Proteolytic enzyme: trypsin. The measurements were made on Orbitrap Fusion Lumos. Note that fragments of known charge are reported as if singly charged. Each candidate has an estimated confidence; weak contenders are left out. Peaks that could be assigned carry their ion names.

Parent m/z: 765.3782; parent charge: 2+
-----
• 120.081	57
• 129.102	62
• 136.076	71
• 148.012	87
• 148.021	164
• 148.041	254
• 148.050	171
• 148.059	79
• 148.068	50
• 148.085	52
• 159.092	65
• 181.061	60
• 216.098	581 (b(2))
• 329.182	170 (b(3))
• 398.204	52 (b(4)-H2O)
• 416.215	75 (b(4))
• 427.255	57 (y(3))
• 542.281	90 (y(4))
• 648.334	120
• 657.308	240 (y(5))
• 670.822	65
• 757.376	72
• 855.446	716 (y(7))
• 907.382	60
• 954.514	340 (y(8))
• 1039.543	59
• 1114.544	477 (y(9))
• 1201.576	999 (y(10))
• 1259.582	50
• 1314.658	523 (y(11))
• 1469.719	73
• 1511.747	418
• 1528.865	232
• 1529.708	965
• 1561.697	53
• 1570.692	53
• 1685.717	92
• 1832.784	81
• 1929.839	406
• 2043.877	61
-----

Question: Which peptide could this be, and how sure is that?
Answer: SQLSC(+57.02)VVVDDIER(+10.01), secure

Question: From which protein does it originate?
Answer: Vesicle-fusing ATPase (NSF, P46459), residues 595 to 607.

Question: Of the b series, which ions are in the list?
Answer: b2, b3 and b4.

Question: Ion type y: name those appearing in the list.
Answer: y3, y4, y5, y7, y8, y9, y10 and y11.

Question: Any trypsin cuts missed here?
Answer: No missed sites.